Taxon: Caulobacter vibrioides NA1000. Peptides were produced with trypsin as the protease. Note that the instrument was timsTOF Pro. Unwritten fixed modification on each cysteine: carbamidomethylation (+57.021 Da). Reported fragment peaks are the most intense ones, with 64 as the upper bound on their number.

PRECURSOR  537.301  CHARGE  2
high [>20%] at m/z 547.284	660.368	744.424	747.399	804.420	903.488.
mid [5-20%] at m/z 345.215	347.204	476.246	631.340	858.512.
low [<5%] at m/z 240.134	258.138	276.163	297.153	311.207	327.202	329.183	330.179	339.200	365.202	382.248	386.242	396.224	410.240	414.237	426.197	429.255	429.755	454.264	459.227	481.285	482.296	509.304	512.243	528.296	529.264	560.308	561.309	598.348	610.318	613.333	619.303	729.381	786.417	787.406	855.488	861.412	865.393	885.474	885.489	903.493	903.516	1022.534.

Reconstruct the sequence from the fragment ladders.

Precursor record: m/z 537.301 | charge 2+ | neutral mass 1072.587 Da.

y-ion ladder, read starting at the C-terminus, from H2O plus a proton (19.018):
y2 276.163: +257.145 = maybe E + K, or R + T; order not shown
y3 347.204: +71.041 = A
y4 476.246: +129.042 = E
y5 547.284: +71.038 = A
y6 660.368: +113.084 = L/I
y7 747.399: +87.031 = S
y8 804.420: +57.021 = G
y9 903.488: +99.068 = V
Gap from the last y ion to MH+: 170.11 = maybe A + V, or G + L/I; order not shown

Stepping through the b ions from the N-terminus, beginning from a proton (1.007):
b(n) 327.202: +326.195 = an unassigned stretch
b(n) 414.237: +87.035 = S

That gives [170.11 Da]VGSLAEA[257.145 Da]; these steps do not settle the rest. Leu and Ile weigh the same, so both are written L.

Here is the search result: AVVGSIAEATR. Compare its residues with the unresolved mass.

170.11: AV, 170.106 by calculation
257.145: TR, 257.149 by calculation
The peptide's calculated mass is 1072.588 Da.

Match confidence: confident, 99%
Assignments: y2 (276.163), y3 (347.204), y4 (476.246), y5 (547.284), y6 (660.368), y7 (747.399), y8 (804.420), y9 (903.488), b4 (327.202), b5 (414.237), y3-NH3 (330.179), y7-H2O^2+ (365.202), y8-H2O (786.417), y9-H2O (885.474), b5-H2O (396.224), b6-H2O (509.304), a5 (386.242), p-H2O^2+ (528.296), int(GSIA) (329.183)
Probable co-eluting peptide: DVILASQPTK [z=2] - y3 (345.215), y5 (560.308), y6 (631.340), y7 (744.424)